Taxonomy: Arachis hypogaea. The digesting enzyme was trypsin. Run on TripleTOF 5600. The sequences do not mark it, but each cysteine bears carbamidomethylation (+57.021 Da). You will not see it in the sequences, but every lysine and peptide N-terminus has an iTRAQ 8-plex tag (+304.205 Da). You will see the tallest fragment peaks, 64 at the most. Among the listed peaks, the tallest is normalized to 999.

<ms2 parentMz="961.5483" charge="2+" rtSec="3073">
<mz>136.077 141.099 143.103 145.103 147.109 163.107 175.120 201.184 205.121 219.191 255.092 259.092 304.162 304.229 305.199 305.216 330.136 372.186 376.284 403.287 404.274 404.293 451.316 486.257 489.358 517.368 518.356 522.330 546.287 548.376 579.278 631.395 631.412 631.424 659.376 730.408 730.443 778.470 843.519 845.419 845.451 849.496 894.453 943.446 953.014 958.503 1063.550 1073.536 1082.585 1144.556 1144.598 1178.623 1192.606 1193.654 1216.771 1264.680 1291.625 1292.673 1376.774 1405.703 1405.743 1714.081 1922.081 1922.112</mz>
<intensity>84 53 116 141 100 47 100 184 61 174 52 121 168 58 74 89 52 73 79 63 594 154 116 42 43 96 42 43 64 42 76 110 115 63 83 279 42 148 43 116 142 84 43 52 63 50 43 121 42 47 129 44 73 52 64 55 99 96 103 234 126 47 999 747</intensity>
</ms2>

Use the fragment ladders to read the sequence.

Precursor (2+) at m/z 961.5483: neutral mass 1921.082 Da.

y ladder, starting at 19.018 for water plus a proton, read from the C-terminus:
y1 175.120: +156.102 = R
y2 304.162: +129.042 = E
y4 546.287: +242.125 = maybe E + L/I; order not shown
y5 659.376: +113.089 = L/I
y6 730.408: +71.032 = A
y7 845.451: +115.043 = D
y ion 1144.598: +299.147 = maybe L/I + W; order not shown
y ion 1405.703: +261.105 = maybe F + N; order not shown
Interval from the last y ion to the full peptide (MH+): 516.39 = unidentified residues

b ions in order from the N-terminus, measured from a proton (1.007):
b1 404.274: +403.267 = V with the terminal +304.21
b2 517.368: +113.094 = L/I
b3 631.412: +114.044 = N
b4 778.470: +147.058 = F
b ion 1376.774: +598.304 = unidentified residues

Result: VLNF{299.147}DAL{242.125}ER, incomplete where a mass is shown. Mass does not tell L from I, so L stands for either.

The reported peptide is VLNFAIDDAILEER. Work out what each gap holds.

Gap 299.147 -> AID (299.148)
Gap 242.125 -> LE (242.127)
The peptide's calculated mass is 1921.046 Da.

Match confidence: 0.99
Peak assignments:
| m/z | ion |
|---|---|
| 175.120 | y1 |
| 304.162 | y2 |
| 305.216 | cleaved tag |
| 376.284 | a1 |
| 404.274 | b1 |
| 517.368 | b2 |
| 546.287 | y4 |
| 631.412 | b3 |
| 659.376 | y5 |
| 730.408 | y6 |
| 778.470 | b4 |
| 845.451 | y7 |
| 943.446 | y8-NH3 |
| 953.014 | precursor-NH3++ |
| 1073.536 | y9 |
| 1144.598 | y10 |
| 1376.774 | b10 |
| 1405.703 | y12 |